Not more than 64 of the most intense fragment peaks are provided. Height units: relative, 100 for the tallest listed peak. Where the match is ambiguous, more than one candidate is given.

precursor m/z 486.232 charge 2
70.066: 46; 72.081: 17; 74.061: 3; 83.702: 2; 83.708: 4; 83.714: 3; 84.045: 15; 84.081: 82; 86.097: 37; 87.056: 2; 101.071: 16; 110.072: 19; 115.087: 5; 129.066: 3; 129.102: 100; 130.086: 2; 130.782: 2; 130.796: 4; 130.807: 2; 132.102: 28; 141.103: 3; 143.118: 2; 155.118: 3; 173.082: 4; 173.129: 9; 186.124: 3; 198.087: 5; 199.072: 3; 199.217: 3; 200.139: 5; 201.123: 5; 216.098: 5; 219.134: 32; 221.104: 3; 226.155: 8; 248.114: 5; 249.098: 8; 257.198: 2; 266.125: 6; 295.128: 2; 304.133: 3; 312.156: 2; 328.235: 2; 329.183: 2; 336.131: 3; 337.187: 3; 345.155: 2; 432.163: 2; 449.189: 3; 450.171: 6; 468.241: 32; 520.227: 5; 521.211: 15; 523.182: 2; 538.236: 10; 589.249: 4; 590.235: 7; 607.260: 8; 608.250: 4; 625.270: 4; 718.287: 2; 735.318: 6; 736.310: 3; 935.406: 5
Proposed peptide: QHSNASQSL (confident)
Modified residues: none; Bond coverage: 5 of 8; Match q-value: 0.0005; Taxon: Homo sapiens
Ions assigned:
- y1 +L, 132.102
- y2 +S, 219.134
- b2 +QH, 266.125
- b5 +SNA, 538.236
- b6 +S, 625.270
- y2-H2O, 201.123
- y3-H2O, 329.183
- b2-H2O, 248.114
- b2-NH3, 249.098
- b3-NH3, 336.131
- b4-H2O, 449.189
- b4-NH3, 450.171
- b5-H2O, 520.227
- b5-NH3, 521.211
- b6-H2O, 607.260
- b6-H2O++, 304.133
- b7-H2O, 735.318
- a1, 101.071
- immonium Q-NH3, 84.045
- immonium L/I, 86.097
- immonium N, 87.056
- immonium H, 110.072

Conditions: The sample under study is from Homo sapiens. Experimental condition: material: leukemic blasts; clinical group: acute myeloid leukemia; extract: MHC class I peptides. The spectra come from peptides that were not subjected to protease digestion. The peptides were measured on Q Exactive HF.